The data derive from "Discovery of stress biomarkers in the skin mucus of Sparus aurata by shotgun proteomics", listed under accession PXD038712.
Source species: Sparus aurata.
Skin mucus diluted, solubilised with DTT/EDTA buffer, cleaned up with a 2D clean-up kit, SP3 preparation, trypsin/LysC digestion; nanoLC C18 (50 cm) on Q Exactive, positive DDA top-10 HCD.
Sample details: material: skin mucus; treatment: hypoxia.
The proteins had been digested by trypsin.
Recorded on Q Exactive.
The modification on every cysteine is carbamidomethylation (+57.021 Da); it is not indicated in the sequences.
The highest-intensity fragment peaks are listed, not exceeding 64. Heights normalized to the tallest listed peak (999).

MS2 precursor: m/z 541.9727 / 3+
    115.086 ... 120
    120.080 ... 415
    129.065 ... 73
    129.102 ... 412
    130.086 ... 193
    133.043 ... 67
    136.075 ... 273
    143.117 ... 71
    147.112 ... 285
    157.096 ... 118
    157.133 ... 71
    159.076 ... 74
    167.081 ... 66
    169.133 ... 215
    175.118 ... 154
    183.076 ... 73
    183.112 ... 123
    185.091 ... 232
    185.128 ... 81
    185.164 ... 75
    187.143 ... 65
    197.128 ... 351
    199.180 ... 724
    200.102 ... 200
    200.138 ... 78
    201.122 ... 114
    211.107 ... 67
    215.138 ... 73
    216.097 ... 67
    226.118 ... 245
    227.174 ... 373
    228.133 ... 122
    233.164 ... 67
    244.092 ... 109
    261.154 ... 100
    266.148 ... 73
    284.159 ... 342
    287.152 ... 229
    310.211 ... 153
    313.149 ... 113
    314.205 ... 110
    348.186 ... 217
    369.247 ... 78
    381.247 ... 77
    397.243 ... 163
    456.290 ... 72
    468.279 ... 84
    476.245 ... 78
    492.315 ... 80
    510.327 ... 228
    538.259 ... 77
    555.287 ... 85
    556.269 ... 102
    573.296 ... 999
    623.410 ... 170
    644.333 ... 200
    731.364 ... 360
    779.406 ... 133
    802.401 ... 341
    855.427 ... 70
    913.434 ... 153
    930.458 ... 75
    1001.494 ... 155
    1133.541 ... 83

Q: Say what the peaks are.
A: 147.11 y(1), 261.15 y(2), 348.19 y(3), 476.25 y(4), 573.30 y(5), 287.15 y(5)^2, 644.33 y(6), 731.36 y(7), 802.40 y(8), 930.46 y(9), 1001.49 y(10), 227.17 b(2), 314.21 b(3), 510.33 b(5), 623.41 b(6), 129.10 y(1)-H2O, 130.09 y(1)-NH3, 555.29 y(5)-H2O, 556.27 y(5)-NH3, 913.43 y(9)-NH3, 492.32 b(5)-H2O, 199.18 a(2), 157.10 int. SP-CO, 157.13 int. IA-CO, 159.08 int. AS, 167.08 int. SP-H2O, 169.13 int. PV-CO, 183.11 int. LS-H2O, 185.09 int. SP, 185.13 int. IA, 197.13 int. PV, 200.10 int. AQ, 201.12 int. LS, 216.10 int. QS, 226.12 int. PQ, 266.15 int. SPV-H2O, 284.16 int. SPV, 310.21 int. PVI, 313.15 int. PQS, 381.25 int. PVIA, 397.24 int. LSPV

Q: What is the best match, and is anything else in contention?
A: LLSPVIAQASAPQSNK (secure)

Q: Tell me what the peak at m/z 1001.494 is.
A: The ion y(10) accounts for m/z 1001.494: the last 10 residues (AQASAPQSNK), charge 1+.

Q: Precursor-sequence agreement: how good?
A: -1.8 ppm, based on a calculated m/z of 541.9737.

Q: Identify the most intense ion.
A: Ion: y(5). m/z: 573.296. Corresponds to the last 5 residues (PQSNK), charge 1+.

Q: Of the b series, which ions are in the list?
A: b2, b3, b5 and b6.